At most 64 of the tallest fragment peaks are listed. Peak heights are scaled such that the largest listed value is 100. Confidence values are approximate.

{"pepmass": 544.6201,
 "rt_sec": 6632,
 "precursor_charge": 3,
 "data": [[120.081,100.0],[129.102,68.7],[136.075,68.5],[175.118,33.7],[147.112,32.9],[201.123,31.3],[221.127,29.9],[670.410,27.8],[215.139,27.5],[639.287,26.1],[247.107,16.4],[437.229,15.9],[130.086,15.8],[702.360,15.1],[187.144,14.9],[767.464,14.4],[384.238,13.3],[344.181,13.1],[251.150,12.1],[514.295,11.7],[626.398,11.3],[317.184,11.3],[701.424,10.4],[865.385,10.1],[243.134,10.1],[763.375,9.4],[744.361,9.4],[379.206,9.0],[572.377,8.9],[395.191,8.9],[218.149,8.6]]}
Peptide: WLHPDSEPPAELLK, good, 90%
Modifications: none
Elemental formula: C76H114N18O22
Share of listed intensity explained: 32%
Cleavages seen: 5 of 13
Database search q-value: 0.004
Organism: Saccharomyces cerevisiae
Fragment matches: 147.112: y1; 187.144: y3++; 670.410: y6; 767.464: y7; 384.238: y7++; 437.229: b3; 865.385: b7; 129.102: y1-H2O; 130.086: y1-NH3; 395.191: int EPPA

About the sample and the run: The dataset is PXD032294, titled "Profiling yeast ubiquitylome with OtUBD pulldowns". The specimen is from Saccharomyces cerevisiae. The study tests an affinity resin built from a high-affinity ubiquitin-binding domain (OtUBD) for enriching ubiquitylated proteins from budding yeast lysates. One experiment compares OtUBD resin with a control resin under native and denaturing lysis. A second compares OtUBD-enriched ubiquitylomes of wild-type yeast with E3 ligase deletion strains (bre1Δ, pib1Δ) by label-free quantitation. The sample was digested using trypsin. Spectra from Q Exactive.